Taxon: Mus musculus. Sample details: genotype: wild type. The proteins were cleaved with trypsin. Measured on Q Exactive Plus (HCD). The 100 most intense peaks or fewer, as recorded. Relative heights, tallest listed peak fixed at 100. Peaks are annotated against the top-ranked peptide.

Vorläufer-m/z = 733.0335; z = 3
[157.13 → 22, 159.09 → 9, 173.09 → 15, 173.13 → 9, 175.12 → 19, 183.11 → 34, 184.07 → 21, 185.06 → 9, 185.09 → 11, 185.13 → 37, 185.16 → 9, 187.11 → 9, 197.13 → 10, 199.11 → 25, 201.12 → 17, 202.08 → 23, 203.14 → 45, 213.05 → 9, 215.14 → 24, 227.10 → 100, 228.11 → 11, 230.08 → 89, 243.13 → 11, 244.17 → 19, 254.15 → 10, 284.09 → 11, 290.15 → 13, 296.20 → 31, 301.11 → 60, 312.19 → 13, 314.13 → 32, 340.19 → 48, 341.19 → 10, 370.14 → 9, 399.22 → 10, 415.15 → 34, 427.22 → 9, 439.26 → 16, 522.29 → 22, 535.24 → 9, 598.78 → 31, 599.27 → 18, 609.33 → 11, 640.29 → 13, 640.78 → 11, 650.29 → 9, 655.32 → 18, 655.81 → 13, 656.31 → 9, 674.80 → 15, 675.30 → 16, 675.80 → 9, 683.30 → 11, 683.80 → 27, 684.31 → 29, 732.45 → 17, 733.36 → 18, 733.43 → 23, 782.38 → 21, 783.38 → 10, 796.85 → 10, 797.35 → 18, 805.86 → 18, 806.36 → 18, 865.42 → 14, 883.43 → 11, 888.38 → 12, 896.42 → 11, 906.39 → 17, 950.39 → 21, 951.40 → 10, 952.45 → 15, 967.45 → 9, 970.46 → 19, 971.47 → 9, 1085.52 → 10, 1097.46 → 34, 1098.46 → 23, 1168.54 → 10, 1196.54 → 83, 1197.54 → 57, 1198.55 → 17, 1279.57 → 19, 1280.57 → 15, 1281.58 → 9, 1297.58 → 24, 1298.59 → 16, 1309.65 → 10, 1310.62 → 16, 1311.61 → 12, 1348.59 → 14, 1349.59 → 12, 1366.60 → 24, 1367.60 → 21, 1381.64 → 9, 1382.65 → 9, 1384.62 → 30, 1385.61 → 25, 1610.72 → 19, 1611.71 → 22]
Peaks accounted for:
mz,ion
203.14,y2
230.08,b2
301.11,b3
415.15,b4
950.39,b9
1097.46,b10
1196.54,b11
598.78,b11^2
1297.58,b12
1384.62,b13
1610.72,b15
805.86,b15^2
185.13,y2-H2O
213.05,b2-NH3
284.09,b3-NH3
1279.57,b12-H2O
640.29,b12-H2O^2
1366.60,b13-H2O
683.80,b13-H2O^2
684.31,b13-NH3^2
796.85,b15-H2O^2
797.35,b15-NH3^2
202.08,a2
1168.54,a11
314.13,int(SPE)
340.19,int(PEI)
427.22,int(SPEI)
341.19,int(PEI) M+1
599.27,b11^2 M+1
640.78,b12-H2O^2 M+1
806.36,b15^2 M+1
951.40,b9 M+1
1098.46,b10 M+1
1197.54,b11 M+1
1198.55,b11 M+2
1280.57,b12-H2O M+1
1281.58,b12-H2O M+2
1298.59,b12 M+1
1367.60,b13-H2O M+1
1385.61,b13 M+1
1611.71,b15 M+1
Peptide call: NDANPETHAFVTSPEIVTALA
How sure: near certain, 99%
Modified residues: none; Precursor mass error: +4.0 ppm; Intensity explained: 54%; Cleavages seen: 10 of 20; From protein: Aconitate hydratase, mitochondrial (Aco2, Q99KI0); Neutral mass: 2196.079 Da; Specificity: one end was not made by the enzyme